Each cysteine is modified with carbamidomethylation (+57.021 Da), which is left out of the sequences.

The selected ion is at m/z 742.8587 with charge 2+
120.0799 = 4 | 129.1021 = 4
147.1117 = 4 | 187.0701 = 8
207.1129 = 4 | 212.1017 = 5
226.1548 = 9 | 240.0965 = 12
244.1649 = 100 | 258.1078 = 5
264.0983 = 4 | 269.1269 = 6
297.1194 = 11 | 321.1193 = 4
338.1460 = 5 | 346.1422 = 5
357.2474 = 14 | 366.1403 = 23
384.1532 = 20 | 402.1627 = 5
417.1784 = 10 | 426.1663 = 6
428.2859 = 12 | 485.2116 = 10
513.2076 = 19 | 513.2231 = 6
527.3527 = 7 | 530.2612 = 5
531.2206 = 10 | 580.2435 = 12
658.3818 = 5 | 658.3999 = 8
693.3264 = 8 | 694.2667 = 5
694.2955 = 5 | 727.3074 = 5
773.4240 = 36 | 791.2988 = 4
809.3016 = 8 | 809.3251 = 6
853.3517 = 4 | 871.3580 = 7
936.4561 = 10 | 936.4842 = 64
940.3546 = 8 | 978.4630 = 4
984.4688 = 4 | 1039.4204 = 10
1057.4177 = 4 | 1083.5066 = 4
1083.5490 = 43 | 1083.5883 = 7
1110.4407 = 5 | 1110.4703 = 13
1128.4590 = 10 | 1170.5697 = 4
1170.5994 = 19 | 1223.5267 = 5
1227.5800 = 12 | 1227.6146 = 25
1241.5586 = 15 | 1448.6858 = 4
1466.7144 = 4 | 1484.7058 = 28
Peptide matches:
#1 EGAGSFYDMVAIPK: 99%
Mods: none
Theoretical neutral mass: 1483.7017 Da
Matched intensity: 73%
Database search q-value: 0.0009
Observed mass: 1483.703 Da
Residues whose order the peaks leave open: E1-G2
Peak annotations:
120.0799 = 4 imm. F | 129.1021 = 4 y1-H2O
147.1117 = 4 y1 | 187.0701 = 8 b2
207.1129 = 4 ? | 212.1017 = 5 ?
226.1548 = 9 y2-H2O | 240.0965 = 12 b3-H2O
244.1649 = 100 y2 | 258.1078 = 5 b3
264.0983 = 4 ? | 269.1269 = 6 ?
297.1194 = 11 b4-H2O | 321.1193 = 4 ?
338.1460 = 5 ? | 346.1422 = 5 int DMV
357.2474 = 14 y3 | 366.1403 = 23 ?
384.1532 = 20 b5-H2O | 402.1627 = 5 b5
417.1784 = 10 int DMVA | 426.1663 = 6 int FYD
428.2859 = 12 y4 | 485.2116 = 10 ?
513.2076 = 19 ? | 513.2231 = 6 ?
527.3527 = 7 y5 | 530.2612 = 5 ?
531.2206 = 10 b6-H2O | 580.2435 = 12 ?
658.3818 = 5 ? | 658.3999 = 8 y6
693.3264 = 8 ? | 694.2667 = 5 ?
694.2955 = 5 b7-H2O | 727.3074 = 5 ?
773.4240 = 36 y7 | 791.2988 = 4 ?
809.3016 = 8 b8-H2O | 809.3251 = 6 ?
853.3517 = 4 ? | 871.3580 = 7 ?
936.4561 = 10 ? | 936.4842 = 64 y8
940.3546 = 8 b9-H2O | 978.4630 = 4 ?
984.4688 = 4 ? | 1039.4204 = 10 b10-H2O
1057.4177 = 4 b10 | 1083.5066 = 4 ?
1083.5490 = 43 y9 | 1083.5883 = 7 ?
1110.4407 = 5 ? | 1110.4703 = 13 b11-H2O
1128.4590 = 10 b11 | 1170.5697 = 4 ?
1170.5994 = 19 y10 | 1223.5267 = 5 b12-H2O
1227.5800 = 12 ? | 1227.6146 = 25 y11
1241.5586 = 15 b12 | 1448.6858 = 4 ?
1466.7144 = 4 ? | 1484.7058 = 28 precursor

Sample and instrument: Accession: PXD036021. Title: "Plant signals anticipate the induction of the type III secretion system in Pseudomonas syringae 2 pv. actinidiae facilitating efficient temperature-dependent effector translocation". Origin (species): Pseudomonas syringae. Proteins were subjected to digestion with trypsin. Instrument used: TripleTOF 5600.